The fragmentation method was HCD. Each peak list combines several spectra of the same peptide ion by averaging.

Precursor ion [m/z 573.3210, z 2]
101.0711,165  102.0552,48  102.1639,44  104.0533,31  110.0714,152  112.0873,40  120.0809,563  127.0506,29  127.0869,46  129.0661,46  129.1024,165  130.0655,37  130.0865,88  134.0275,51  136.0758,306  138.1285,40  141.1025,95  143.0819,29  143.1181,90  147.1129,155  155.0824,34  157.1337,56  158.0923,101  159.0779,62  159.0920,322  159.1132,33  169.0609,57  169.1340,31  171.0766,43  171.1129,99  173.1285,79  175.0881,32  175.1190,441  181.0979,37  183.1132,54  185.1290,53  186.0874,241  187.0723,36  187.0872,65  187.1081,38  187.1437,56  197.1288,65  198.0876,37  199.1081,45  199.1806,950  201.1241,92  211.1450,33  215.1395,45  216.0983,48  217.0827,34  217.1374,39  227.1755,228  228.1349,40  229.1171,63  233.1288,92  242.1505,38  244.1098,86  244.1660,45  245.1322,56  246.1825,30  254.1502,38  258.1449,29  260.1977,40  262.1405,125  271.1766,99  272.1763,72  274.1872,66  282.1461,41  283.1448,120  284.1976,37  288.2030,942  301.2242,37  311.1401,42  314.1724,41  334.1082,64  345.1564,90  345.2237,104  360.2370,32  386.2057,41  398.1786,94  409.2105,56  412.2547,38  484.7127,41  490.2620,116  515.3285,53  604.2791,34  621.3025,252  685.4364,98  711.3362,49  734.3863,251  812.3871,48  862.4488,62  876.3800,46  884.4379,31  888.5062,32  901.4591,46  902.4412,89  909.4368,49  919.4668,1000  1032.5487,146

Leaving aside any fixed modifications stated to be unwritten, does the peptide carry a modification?
None to report.

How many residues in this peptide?
10 residues.

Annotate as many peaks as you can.
175.1190 -> y1, 288.2030 -> y2, 490.2620 -> y4, 621.3025 -> y5, 734.3863 -> y6, 862.4488 -> y7, 919.4668 -> y8, 1032.5487 -> y9, 227.1755 -> b2, 284.1976 -> b3, 412.2547 -> b4, 158.0923 -> y1-17, 271.1766 -> y2-17, 386.2057 -> y3-17, 604.2791 -> y5-17, 901.4591 -> y8-18, 902.4412 -> y8-17, 199.1806 -> a2, 143.1181 -> int. IG-28, 171.1129 -> int. IG, 186.0874 -> int. GQ, 201.1241 -> int. DI-28, 217.1374 -> int. LM-28, 229.1171 -> int. DI, 242.1505 -> int. QL, 245.1322 -> int. LM, 334.1082 -> int. MSD, 101.0711 -> Q immonium, 104.0533 -> M immonium, 112.0873 -> R-17 immonium, 187.0872 -> int. GQ isotope

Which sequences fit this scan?
1. IIGQLMSDIR	0.99

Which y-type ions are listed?
y1, y2, y4, y5, y6, y7, y8 and y9.